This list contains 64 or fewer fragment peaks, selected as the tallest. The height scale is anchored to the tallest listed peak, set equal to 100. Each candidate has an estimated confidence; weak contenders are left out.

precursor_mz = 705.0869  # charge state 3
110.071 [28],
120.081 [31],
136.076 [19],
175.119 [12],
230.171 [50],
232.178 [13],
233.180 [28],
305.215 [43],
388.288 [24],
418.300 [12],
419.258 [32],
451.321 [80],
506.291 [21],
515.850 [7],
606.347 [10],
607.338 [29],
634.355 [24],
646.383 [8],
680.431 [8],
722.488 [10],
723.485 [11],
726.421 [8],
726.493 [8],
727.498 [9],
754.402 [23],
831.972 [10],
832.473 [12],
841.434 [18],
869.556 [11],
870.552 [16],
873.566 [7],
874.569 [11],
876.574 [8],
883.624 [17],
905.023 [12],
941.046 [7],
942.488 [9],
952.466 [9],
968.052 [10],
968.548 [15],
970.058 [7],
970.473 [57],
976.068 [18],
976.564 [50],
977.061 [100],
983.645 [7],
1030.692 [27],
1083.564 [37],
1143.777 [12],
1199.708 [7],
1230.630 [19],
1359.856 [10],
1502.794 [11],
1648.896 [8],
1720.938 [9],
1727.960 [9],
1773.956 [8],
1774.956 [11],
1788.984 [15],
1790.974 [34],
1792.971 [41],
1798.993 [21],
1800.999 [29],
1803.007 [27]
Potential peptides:
* (+304.21)-NSTFSEIFK(+304.21)K(+304.21): confident, 99%
Modified residues: a TMTpro tag on the N-terminus, a TMTpro tag on K9 and a TMTpro tag on K10
Molecular formula: C79[13C]21H160N16[15N]6O26
Error: -0.6 ppm
Explained intensity: 40%
Bond coverage: 9 of 9
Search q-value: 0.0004
Organism: Homo sapiens
Measured neutral mass: 2112.239 Da
Residues the ladder does not order: none
Identified fragments: 120.081 imm(F); 305.215 intact tag; 419.258 b1; 451.321 y1; 506.291 b2; 515.850 y3²⁺; 607.338 b3; 680.431 y6²⁺; 754.402 b4; 831.972 b9²⁺; 832.473 b9²⁺ 13C; 841.434 b5; 883.624 y2; 942.488 a6; 952.466 b6-H2O; 970.473 b6; 1030.692 y3; 1083.564 b7; 1143.777 y4; 1230.630 b8; 1359.856 y6

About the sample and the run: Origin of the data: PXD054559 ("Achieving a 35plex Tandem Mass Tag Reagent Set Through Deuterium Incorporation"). The sample was obtained from Homo sapiens. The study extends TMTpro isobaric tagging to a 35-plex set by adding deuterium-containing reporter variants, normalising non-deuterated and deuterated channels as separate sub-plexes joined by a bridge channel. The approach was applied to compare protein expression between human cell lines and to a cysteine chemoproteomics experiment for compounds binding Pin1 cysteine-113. Recorded for this sample: material: cells. Cleavage enzyme: trypsin. Fragmentation method: HCD.